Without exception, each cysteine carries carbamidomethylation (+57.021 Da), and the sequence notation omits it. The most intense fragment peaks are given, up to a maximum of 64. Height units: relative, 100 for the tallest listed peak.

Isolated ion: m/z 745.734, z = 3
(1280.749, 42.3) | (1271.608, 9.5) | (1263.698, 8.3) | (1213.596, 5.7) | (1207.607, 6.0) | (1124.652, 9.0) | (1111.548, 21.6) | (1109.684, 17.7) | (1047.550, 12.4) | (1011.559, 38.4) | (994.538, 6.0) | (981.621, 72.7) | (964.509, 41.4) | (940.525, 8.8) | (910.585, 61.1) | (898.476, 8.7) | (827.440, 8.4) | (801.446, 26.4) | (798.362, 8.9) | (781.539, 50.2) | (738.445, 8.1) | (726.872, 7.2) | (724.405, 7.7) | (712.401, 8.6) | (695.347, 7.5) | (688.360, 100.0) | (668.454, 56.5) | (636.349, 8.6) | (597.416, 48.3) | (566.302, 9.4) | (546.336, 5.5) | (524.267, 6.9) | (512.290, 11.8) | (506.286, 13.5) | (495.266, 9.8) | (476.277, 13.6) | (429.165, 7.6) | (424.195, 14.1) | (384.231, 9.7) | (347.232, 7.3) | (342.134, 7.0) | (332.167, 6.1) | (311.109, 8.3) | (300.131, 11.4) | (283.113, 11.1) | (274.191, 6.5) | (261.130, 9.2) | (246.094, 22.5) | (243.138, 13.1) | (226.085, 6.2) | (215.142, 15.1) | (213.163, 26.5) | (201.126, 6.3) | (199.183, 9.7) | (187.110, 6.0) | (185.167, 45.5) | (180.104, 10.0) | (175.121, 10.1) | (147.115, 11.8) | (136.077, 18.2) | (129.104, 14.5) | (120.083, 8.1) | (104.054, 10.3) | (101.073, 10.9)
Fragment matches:
147.115 → y1
347.232 → y3
476.277 → y4
688.360 → y6
801.446 → y7
964.509 → y8
1111.548 → y9
243.138 → b2
712.401 → b6
827.440 → b7
940.525 → b8
1011.559 → b9
506.286 → b9^2
1124.652 → b10
636.349 → b11^2
129.104 → y1-H2O
1047.550 → y9-CH4SO
1207.607 → y10-NH3
994.538 → b9-NH3
215.142 → a2
724.405 → prec-CH4SO^3
332.167 → int(AIM(ox))
342.134 → int(PDE)
424.195 → int(IM(ox)Y)
429.165 → int(PDES)
104.054 → imm(M)
136.077 → imm(Y)
Ranked matches:
* LENNKIDLAIM(ox)YLPDESIK (very high, 99%)
Formula: C99H163N23O33S
Share of listed intensity explained: 40%

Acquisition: Sample details: material: bacterial cells; medium: meat simulation medium; time: exponential growth phase. Digestion enzyme: trypsin. Fragment spectra were generated by HCD and measured on Q Exactive HF-X.